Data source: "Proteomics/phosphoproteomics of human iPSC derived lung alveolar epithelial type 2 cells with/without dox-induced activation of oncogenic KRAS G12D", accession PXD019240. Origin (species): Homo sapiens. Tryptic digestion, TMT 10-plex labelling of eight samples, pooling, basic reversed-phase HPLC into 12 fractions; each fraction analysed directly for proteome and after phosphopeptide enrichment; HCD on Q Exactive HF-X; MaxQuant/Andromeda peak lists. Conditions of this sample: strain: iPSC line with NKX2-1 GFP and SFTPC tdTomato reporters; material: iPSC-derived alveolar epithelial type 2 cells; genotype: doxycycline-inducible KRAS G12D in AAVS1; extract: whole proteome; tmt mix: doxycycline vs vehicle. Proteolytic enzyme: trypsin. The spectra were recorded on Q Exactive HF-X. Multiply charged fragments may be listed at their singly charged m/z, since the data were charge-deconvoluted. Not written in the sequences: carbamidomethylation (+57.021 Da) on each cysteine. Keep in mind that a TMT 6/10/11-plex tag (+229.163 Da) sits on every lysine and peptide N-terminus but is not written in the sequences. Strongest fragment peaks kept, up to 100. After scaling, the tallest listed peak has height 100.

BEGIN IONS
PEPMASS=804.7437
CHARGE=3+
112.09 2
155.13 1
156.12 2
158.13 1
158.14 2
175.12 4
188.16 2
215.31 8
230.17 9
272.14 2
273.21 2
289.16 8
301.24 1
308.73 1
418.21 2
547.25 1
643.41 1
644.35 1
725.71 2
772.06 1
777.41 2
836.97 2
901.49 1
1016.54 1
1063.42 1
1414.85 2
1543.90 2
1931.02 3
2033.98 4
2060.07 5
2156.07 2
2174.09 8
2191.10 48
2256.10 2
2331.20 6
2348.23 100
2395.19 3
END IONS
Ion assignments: imm(R-17) at 112.09, y1 at 175.12, whole tag at 230.17, y2-17 at 272.14, y2 at 289.16, y3 at 418.21, y4 at 547.25, y8 at 1063.42, b6-64 at 1414.85, b7-64 at 1543.90, b10-64 at 1931.02, b11-64 at 2060.07
Putative IDs:
* M[+15.9949]KKEEEEEEEENR: fairly confident
PTMs: oxidation on M1; Formula: C91[13C]12H169N22[15N]3O38S; Monoisotopic mass: 2411.2095 Da; Bonds covered: 5 of 12; Protein: Protein FAM177A1 (FAM177A1, Q8N128); Species: Homo sapiens; Neutral mass: 2411.209 Da